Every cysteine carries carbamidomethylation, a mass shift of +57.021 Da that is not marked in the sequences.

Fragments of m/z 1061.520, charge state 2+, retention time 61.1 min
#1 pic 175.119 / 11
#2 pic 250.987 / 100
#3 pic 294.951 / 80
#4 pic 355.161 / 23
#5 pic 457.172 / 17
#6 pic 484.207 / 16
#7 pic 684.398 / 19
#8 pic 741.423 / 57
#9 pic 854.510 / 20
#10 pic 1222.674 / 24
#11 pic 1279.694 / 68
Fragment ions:
175.119  y1 +R
684.398  y6
741.423  y7 +G
854.510  y8 +L
1222.674  y12
1279.694  y13 +G
457.172  b4
355.161  internal EGPA
Putative IDs: {"[Acetyl]-MEGPAEWGPEAALGPEAVLR": "90%"}
PTMs: acetylation on the N-terminus
Elemental formula: C94H144N24O30S
Bond coverage: 7 of 19
Taxon: Homo sapiens
Residues the ladder does not order: M1-P4, A5-W7, P9-A12, P15-L19

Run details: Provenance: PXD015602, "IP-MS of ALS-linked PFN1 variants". This one is from Homo sapiens. Enzyme: trypsin. Instrument = Q Exactive; fragmentation = HCD.